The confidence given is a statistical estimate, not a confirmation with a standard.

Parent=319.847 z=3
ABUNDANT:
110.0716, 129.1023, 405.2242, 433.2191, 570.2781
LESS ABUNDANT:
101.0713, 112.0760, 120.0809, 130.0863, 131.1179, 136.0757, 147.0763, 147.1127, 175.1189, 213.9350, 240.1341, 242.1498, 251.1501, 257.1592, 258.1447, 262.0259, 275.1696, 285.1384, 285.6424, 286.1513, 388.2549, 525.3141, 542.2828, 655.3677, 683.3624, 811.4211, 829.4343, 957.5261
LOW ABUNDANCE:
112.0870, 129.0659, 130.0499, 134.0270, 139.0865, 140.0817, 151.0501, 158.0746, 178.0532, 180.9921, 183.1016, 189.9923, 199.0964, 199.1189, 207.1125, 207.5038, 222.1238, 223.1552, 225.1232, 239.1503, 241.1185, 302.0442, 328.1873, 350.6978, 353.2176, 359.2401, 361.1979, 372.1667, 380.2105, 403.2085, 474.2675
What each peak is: 147.1127 [y1+], 275.1696 [y2+], 388.2549 [y3+], 525.3141 [y4+], 380.2105 [y6++], 199.1189 [b1+], 286.1513 [b2+], 433.2191 [b3+], 570.2781 [b4+], 285.6424 [b4++], 683.3624 [b5+], 811.4211 [b6+], 129.1023 [y1-H2O+], 130.0863 [y1-NH3+], 257.1592 [y2-H2O+], 258.1447 [y2-NH3+], 405.2242 [a3+], 542.2828 [a4+], 655.3677 [a5+], 957.5261 [prec+], 223.1552 [int(HI-CO)], 242.1498 [int(IQ)], 251.1501 [int(HI)], 372.1667 [int(SFH)], 101.0713 [imm(Q)], 110.0716 [imm(H)], 112.0870 [imm(R-NH3)], 120.0809 [imm(F)]
Top hit: [+42.0106]-RSFHIQK (45%); else [+42.0106]-RSFHLQK (45%)
Observed mass: 956.519 Da

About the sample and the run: The sample was taken from Nicotiana benthamiana. Conditions of this sample: material: leaf; extract: streptavidin-enriched biotinylated proteins; treatment: biotin labelling; method: Q Exactive HF, top7; pooled peak list. Enzyme: trypsin. Charge deconvolution was applied to those fragments whose charge was readable.